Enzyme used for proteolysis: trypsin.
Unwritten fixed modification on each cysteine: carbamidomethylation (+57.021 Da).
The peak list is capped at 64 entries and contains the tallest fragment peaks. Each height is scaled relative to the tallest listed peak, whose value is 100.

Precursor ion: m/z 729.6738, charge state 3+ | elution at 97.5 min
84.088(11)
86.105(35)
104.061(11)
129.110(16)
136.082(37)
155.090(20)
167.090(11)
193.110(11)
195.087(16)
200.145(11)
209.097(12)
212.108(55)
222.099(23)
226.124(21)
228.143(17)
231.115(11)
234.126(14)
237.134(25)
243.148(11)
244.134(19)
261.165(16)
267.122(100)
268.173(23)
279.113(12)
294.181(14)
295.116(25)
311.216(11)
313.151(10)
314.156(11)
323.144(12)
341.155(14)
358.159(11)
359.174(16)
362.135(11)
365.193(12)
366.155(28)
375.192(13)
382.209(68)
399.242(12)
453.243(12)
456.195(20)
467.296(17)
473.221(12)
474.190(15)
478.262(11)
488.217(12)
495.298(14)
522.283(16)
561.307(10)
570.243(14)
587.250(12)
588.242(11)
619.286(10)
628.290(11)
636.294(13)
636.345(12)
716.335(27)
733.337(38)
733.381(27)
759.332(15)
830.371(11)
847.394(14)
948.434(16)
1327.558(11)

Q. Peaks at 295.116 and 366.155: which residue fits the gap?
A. The match is alanine (A): gap 71.039, residue mass 71.037.

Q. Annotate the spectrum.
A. 261.165 = y2 +NK, 375.192 = y3 +N, 522.283 = y4 +F, 636.294 = y5 +N, 733.381 = y6 +P, 847.394 = y7 +N, 948.434 = y8 +T, 1327.558 = y11 +TYD, 295.116 = b2 +MY, 366.155 = b3 +A, 243.148 = y2-H2O, 244.134 = y2-NH3, 358.159 = y3-NH3, 619.286 = y5-NH3, 716.335 = y6-NH3, 830.371 = y7-NH3, 267.122 = a2, 313.151 = int TNP, 359.174 = int PNF, 382.209 = int PGIN, 473.221 = int NPNF, 495.298 = int PGINI, 587.250 = int PNFNN

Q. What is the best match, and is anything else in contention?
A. MYAPGINITYDTNPNFNNK 99%

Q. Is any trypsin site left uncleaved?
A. It has none.

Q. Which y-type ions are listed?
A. y2, y3, y4, y5, y6, y7, y8 and y11.